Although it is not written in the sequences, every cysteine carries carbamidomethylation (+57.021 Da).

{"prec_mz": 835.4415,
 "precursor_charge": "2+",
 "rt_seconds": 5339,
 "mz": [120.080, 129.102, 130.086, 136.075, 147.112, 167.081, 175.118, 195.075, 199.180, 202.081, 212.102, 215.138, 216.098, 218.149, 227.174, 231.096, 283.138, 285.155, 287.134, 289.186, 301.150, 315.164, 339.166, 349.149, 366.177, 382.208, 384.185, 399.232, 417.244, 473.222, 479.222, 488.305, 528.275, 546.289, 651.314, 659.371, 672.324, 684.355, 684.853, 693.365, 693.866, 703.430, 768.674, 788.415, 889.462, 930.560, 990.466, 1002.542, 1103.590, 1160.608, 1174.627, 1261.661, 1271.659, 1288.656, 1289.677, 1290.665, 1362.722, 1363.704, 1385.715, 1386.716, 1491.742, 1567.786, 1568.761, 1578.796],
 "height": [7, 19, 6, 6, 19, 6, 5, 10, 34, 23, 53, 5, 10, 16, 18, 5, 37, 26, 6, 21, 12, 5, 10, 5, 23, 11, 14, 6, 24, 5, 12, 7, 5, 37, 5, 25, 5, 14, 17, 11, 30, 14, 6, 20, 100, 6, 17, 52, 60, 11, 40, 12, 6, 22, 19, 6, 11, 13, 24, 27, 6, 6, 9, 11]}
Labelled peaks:
* 889.462 = y8
* 1103.590 = y10
* 212.102 = NP internal
* 1002.542 = y9
* 1174.627 = y11
* 546.289 = y5
* 283.138 = PNA internal
* 1386.716 = y13 M+1
* 285.155 = b3
* 659.371 = y6
* 417.244 = y4
* 1385.715 = y13
* 289.186 = y3
* 788.415 = y7
* 129.102 = y1-H2O
* 147.112 = y1
* 684.853 = y13-NH3^2
* 218.149 = y2
* 684.355 = y13-H2O^2
* 384.185 = PNAT internal
* 479.222 = b5-NH3
* 693.365 = y13^2
* 382.208 = b4
* 287.134 = NAT internal
* 130.086 = y1-NH3
* 399.232 = y4-H2O
* 215.138 = TI internal
* 651.314 = b7-NH3
* 231.096 = TE internal
* 528.275 = y5-H2O
* 473.222 = TEIE internal
Best hit: LGNPNATITEIEQAAK
Probability: 99%
Modified residues: none
Formula: C71H120N20O26
Calculated mass: 1668.8683 Da
Error: +0.1 ppm
Matched intensity: 65%
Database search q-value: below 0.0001
Observed mass: 1668.868 Da
Order not fixed by the main ion series: L1-N3

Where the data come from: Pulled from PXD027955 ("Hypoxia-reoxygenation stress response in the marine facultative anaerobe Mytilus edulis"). Source organism: Mytilus edulis. Sample conditions: material: digestive gland mitochondria; extract: phosphoprotein enrichment; treatment: normoxic control. Protein cleavage by trypsin. Instrument: Q Exactive.